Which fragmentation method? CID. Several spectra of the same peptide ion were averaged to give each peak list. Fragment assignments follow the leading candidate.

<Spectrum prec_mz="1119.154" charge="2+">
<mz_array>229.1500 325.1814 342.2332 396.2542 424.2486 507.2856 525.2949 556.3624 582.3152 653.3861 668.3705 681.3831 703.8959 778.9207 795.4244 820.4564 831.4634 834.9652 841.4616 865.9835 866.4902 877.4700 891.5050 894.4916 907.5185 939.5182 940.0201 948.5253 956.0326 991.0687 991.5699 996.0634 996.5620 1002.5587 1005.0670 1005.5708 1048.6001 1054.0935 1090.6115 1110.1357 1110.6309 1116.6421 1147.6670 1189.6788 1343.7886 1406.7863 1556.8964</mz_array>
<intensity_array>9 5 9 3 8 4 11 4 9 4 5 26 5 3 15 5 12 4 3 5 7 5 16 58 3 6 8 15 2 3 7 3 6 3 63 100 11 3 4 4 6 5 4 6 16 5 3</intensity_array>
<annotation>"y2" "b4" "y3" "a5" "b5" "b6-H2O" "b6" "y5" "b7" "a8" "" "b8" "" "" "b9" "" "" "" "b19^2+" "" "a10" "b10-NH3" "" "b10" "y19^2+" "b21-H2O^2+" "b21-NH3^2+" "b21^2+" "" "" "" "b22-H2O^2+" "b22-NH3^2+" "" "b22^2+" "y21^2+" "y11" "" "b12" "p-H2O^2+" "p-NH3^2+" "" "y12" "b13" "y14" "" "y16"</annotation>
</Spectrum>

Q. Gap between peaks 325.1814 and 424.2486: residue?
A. gap=99.0672; residue=valine (V); residue mass=99.0684

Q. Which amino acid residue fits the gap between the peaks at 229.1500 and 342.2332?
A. The spacing of 113.0832 matches leucine or isoleucine (L/I), whose residue mass is 113.0841.

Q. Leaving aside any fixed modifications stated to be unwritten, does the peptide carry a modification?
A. The answer is no.

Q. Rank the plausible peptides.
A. AGVPVTGVNVPVVGGHAGITILPL (0.99)

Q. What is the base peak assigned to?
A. m/z 1005.5708 is identified as y21^2+, representing the last 21 residues (PVTGVNVPVVGGHAGITILPL), charge 2+.

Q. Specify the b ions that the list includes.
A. b4, b5, b6, b7, b8, b9, b10, b12, b13, b19, b21 and b22.

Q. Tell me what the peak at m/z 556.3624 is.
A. The signal at m/z 556.3624 is annotated y5: the last 5 residues (TILPL), charge 1+.

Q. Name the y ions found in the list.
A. y2, y3, y5, y11, y12, y14, y16, y19 and y21.